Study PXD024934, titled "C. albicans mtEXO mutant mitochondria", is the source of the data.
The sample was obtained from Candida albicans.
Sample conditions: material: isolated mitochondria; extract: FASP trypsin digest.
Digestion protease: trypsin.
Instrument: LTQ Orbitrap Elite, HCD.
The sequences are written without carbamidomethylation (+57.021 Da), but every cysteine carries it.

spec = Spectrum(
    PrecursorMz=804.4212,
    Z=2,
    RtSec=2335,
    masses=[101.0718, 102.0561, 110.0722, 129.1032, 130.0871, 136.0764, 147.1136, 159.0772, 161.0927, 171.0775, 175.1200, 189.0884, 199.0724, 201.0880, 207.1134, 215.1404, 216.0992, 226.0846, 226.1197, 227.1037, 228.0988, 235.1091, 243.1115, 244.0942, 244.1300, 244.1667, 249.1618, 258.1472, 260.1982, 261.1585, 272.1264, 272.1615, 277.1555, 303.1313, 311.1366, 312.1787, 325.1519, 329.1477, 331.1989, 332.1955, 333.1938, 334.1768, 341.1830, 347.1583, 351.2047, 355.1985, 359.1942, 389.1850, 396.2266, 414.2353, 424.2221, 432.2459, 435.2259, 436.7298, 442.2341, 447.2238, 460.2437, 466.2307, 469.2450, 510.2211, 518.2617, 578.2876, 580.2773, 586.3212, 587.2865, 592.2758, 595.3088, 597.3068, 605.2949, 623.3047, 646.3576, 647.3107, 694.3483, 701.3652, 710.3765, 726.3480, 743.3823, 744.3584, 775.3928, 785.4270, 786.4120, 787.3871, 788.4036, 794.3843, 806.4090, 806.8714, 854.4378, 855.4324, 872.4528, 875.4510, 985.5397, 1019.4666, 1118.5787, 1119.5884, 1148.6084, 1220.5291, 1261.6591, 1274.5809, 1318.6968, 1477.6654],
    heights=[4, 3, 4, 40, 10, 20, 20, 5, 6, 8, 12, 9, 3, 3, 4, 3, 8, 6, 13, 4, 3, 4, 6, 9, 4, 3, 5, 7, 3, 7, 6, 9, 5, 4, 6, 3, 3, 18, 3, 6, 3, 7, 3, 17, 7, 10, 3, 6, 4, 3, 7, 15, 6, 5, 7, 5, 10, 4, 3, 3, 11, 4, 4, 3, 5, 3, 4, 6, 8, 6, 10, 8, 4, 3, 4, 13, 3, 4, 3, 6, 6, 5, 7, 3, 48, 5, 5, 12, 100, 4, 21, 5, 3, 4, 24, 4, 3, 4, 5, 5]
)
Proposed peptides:
1. TSTGIYIPEKNQEK (99%)
Modifications: none; Formula: C70H114N18O25; Calculated monoisotopic mass: 1606.8203 Da; Cleavages seen: 10 of 13; From protein: 10 kDa heat shock protein, mitochondrial (CAALFM_C114090WA, A0A1D8PFU8); Position in protein: 29-42; Residues the ladder does not order: T1-S2, N11-E13
Annotated peaks: {"Q immonium": 101.0718, "E immonium": 102.0561, "y1-H2O": 129.1032, "y1-NH3": 130.0871, "Y immonium": 136.0764, "y1": 147.1136, "internal TG": 159.0772, "a2": 161.0927, "b2-H2O": 171.0775, "b2": 189.0884, "internal PE": 227.1037, "internal NQ": 243.1115, "internal IY-CO": 249.1618, "y2-H2O": 258.1472, "b3-H2O": 272.1264, "internal TGI": 272.1615, "internal IY": 277.1555, "b4-H2O": 329.1477, "internal GIY": 334.1768, "b4": 347.1583, "internal PEK": 355.1985, "internal STGI": 359.1942, "a5": 432.2459, "internal TGIY": 435.2259, "y7++": 436.7298, "b5-H2O": 442.2341, "b5": 460.2437, "internal PEKN": 469.2450, "y4": 518.2617, "a6": 595.3088, "internal PEKNQ": 597.3068, "b6-H2O": 605.2949, "b6": 623.3047, "y5": 646.3576, "y12-H2O++": 701.3652, "y12++": 710.3765, "internal PEKNQE": 726.3480, "y6": 775.3928, "y7-H2O": 854.4378, "y7-NH3": 855.4324, "y7": 872.4528, "y8": 985.5397, "y9": 1148.6084, "y11": 1318.6968}